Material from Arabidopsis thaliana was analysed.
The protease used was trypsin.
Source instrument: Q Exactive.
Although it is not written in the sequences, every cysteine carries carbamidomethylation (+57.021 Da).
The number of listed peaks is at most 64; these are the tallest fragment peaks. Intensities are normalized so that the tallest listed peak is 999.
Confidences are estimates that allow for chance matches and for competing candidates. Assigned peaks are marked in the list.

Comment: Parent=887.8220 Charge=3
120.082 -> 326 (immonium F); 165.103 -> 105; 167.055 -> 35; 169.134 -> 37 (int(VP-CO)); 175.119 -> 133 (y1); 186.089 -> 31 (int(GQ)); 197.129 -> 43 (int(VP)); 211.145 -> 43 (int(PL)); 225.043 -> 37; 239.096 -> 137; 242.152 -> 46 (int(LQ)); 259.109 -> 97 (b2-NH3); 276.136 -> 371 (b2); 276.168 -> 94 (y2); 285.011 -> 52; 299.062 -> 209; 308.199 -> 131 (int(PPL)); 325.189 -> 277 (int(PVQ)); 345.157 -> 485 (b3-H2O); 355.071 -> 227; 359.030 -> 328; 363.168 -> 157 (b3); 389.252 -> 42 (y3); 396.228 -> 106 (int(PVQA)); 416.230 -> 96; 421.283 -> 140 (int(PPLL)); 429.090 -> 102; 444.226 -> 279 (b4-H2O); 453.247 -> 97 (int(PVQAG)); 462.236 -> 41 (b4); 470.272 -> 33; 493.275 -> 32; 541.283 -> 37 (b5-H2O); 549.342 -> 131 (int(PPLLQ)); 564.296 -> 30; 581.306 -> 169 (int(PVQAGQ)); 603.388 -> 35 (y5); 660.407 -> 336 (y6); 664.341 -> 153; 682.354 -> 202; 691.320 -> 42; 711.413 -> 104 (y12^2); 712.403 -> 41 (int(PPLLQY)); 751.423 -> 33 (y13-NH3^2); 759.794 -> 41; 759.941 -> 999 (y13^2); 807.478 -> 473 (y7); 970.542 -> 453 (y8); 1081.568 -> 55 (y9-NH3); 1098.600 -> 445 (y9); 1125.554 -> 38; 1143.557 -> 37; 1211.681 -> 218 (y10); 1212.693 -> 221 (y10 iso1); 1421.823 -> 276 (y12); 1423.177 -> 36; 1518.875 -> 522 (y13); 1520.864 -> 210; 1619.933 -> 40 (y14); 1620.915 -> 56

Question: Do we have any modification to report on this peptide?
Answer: No, none to report.

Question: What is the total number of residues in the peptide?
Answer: Its length is 24 residues.

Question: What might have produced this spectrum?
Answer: FQSVPVQAGQTPPLLQYFGTLLTR
Confidence: 99%

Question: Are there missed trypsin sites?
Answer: Count: 0.

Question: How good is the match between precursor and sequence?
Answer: Theoretical m/z 887.8182; mass error +4.3 ppm.